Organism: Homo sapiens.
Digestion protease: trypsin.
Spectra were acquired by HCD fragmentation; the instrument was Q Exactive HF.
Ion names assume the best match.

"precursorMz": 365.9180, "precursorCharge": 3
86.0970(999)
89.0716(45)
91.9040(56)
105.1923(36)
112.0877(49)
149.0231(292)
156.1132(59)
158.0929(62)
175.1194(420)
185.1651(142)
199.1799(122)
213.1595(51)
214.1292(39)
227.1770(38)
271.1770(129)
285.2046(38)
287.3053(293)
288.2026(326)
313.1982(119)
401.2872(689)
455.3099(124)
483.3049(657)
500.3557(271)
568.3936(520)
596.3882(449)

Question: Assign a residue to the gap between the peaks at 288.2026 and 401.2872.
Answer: The separation is 113.0846, consistent with leucine or isoleucine (L/I) at residue mass 113.0841.

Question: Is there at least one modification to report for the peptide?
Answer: Yes, list carbamidomethylation on the N-terminus.

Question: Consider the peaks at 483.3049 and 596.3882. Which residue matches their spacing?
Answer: The gap is 113.0833, which matches leucine or isoleucine (L/I), residue mass 113.0841.

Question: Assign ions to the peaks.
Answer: y1 at 175.1194, y2 at 288.2026, y3 at 401.2872, y4 at 500.3557, b1 at 214.1292, b2 at 313.1982, b4 at 483.3049, b5 at 596.3882, y1-NH3 at 158.0929, y2-NH3 at 271.1770, a2 at 285.2046, a4 at 455.3099, a5 at 568.3936, internal VL-CO at 185.1651, internal LL-CO at 199.1799, internal VL at 213.1595, internal LL at 227.1770, immonium L/I at 86.0970, immonium R-NH3 at 112.0877

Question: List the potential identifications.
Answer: [Carbamidomethyl]-RVLGLVLLR 90%

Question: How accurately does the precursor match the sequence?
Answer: Calculation gives m/z 365.9169, hence an error of +3.1 ppm.

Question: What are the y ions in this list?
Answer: y1, y2, y3 and y4.

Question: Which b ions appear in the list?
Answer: b1, b2, b4 and b5.